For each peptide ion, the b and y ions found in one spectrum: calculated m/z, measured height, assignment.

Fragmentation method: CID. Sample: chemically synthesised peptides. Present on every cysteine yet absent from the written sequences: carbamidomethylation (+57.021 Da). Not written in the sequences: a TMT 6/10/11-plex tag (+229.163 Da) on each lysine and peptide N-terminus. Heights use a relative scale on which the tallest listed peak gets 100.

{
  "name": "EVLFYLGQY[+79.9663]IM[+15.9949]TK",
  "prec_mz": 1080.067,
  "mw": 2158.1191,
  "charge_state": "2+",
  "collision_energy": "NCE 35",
  "peak_list": [[359.21,13,"b1"],[376.28,14,"y1"],[458.28,36,"b2"],[477.32,11,"y2"],[554.77,1,"y6++"],[571.37,46,"b3"],[624.36,6,"y3"],[718.43,55,"b4"],[721.35,2,"y9++"],[737.44,10,"y4"],[794.89,1,"y10++"],[851.43,3,"y11++"],[881.50,71,"b5"],[900.96,3,"y12++"],[980.47,21,"y5"],[994.58,100,"b6"],[1051.60,31,"b7"],[1108.53,2,"y6"],[1165.55,74,"y7"],[1179.66,16,"b8"],[1278.64,28,"y8"],[1422.69,12,"b9"],[1441.70,30,"y9"],[1535.77,16,"b10"],[1588.77,22,"y10"],[1682.81,5,"b11"],[1701.85,12,"y11"],[1783.86,5,"b12"],[1800.92,5,"y12"]]
}

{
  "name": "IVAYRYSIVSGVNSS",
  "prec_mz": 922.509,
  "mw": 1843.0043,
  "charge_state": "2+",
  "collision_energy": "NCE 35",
  "peak_list": [[307.12,2,"y3"],[343.25,21,"b1"],[442.32,16,"b2"],[463.21,1,"y5"],[513.36,15,"b3"],[541.81,5,"b7++"],[550.25,7,"y6"],[584.80,9,"y11++"],[598.36,10,"b8++"],[647.89,31,"b9++"],[649.32,8,"y7"],[666.33,1,"y12++"],[676.42,10,"b4"],[691.41,22,"b10++"],[719.92,84,"b11++"],[762.40,3,"y8"],[769.45,86,"b12++"],[826.47,100,"b13++"],[832.52,11,"b5"],[849.43,2,"y9"],[869.99,87,"b14++"],[995.59,7,"b6"],[1012.49,1,"y10"],[1082.62,11,"b7"],[1168.60,15,"y11"],[1195.70,30,"b8"],[1294.77,55,"b9"],[1331.66,13,"y12"],[1381.80,14,"b10"],[1402.70,24,"y13"],[1438.83,13,"b11"],[1501.76,41,"y14"],[1537.89,19,"b12"],[1651.94,2,"b13"]]
}

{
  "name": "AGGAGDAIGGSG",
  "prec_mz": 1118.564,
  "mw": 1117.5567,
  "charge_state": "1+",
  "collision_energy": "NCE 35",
  "peak_list": [[358.23,2,"b2"],[415.25,4,"b3"],[486.29,7,"b4"],[543.31,5,"b5"],[658.34,100,"b6"],[729.37,49,"b7"],[818.36,3,"y11"],[842.46,50,"b8"],[899.48,19,"b9"],[956.50,14,"b10"],[1043.53,17,"b11"]]
}

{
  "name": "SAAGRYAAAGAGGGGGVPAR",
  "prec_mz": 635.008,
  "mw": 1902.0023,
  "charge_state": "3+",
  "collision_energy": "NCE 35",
  "peak_list": [[317.20,5,"b1"],[336.70,15,"b5++"],[343.21,14,"y3"],[364.20,1,"y9++"],[388.24,7,"b2"],[418.23,3,"b6++"],[428.23,1,"y11++"],[442.28,2,"y4"],[453.75,6,"b7++"],[459.28,7,"b3"],[489.27,10,"b8++"],[499.30,4,"y5"],[516.30,11,"b4"],[524.79,16,"b9++"],[553.30,15,"b10++"],[556.32,9,"y6"],[588.82,20,"b11++"],[613.34,27,"y7"],[616.31,7,"y15++"],[617.33,23,"b12++"],[645.84,6,"b13++"],[670.36,13,"y8"],[672.40,2,"b5"],[674.35,5,"b14++"],[702.86,9,"b15++"],[722.87,10,"y17++"],[727.38,37,"y9"],[731.37,95,"b16++"],[758.39,10,"y18++"],[780.91,100,"b17++"],[793.91,24,"y19++"],[798.42,10,"y10"],[829.43,7,"b18++"],[855.44,29,"y11"],[864.95,45,"b19++"],[906.50,2,"b7"],[926.48,14,"y12"],[977.54,2,"b8"],[997.52,7,"y13"],[1048.57,1,"b9"],[1068.55,3,"y14"],[1105.60,1,"b10"],[1176.63,1,"b11"],[1231.62,6,"y15"],[1233.65,1,"b12"],[1404.72,1,"b15"],[1461.74,2,"b16"],[1560.81,1,"b17"]]
}